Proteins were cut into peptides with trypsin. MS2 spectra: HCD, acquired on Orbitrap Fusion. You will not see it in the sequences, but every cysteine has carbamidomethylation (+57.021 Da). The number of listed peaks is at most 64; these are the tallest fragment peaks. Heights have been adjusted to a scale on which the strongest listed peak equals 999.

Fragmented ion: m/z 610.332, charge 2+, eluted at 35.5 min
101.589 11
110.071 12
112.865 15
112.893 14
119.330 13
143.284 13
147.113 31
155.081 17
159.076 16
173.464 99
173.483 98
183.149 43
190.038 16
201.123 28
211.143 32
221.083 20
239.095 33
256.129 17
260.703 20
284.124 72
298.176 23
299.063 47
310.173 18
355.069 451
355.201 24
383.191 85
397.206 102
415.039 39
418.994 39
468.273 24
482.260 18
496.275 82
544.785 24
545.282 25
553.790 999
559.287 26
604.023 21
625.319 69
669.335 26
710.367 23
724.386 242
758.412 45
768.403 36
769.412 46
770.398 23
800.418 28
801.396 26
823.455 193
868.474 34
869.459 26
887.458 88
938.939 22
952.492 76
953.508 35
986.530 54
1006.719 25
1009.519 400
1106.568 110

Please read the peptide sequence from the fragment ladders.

Given a precursor m/z of 610.332 and a charge of 2+, the neutral mass equals 1218.649 Da.

Start at 19.018 (water plus a proton) and follow the y series from the C-terminus:
y1 147.113: +128.095 = K
y2 310.173: +163.060 = Y
y? 625.319: +315.146 = residues not identified by this step
y? 952.492: +327.173 = residues not identified by this step
y? 1009.519: +57.027 = G
y? 1106.568: +97.049 = P
From the last y ion to the whole peptide (MH+): 113.09 = L/I

b ladder from the N-terminus, baseline proton = 1.007:
b2 211.143: +210.136 = a gap that could be L/I + P
b? 397.206: +186.063 = a gap that could be W, or A + D, or E + G
b? 496.275: +99.069 = V
b? 724.386: +228.111 = a gap that could be D + L/I, or E + V, or M + P
b? 823.455: +99.069 = V
MH+ less water exceeds the last b ion by 378.19, corresponding to residues not identified by this step

Given the precursor mass, the b ion at 397.206 and the y ion at 952.492 break bonds that are 129.03 apart: E
Given the precursor mass, the b ion at 496.275 and the y ion at 625.319 break bonds that are 99.07 apart: V
Given the precursor mass, the b ion at 724.386 and the y ion at 625.319 break bonds that are 129.04 apart: E
Given the precursor mass, the b ion at 823.455 and the y ion at 310.173 break bonds that are 87.04 apart: S

matched_peptide = LPGEVVEVSYK; calculated_mass = 1218.650 Da. The steps do not tell L from I, so the letters chosen there are not shown by the ladders.

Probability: 0.99
Explained peaks:
ion	m/z
y1+	147.11
internal PG	155.08
a2+	183.15
b2+	211.14
internal PGE	284.12
y2+	310.17
internal PGEV	383.19
b4+	397.21
internal PGEVV	482.26
b5+	496.28
y10-H2O++	544.79
y10-NH3++	545.28
y10++	553.79
y5+	625.32
b7+	724.39
b8+	823.46
y8+	952.49
y9+	1009.52
y10+	1106.57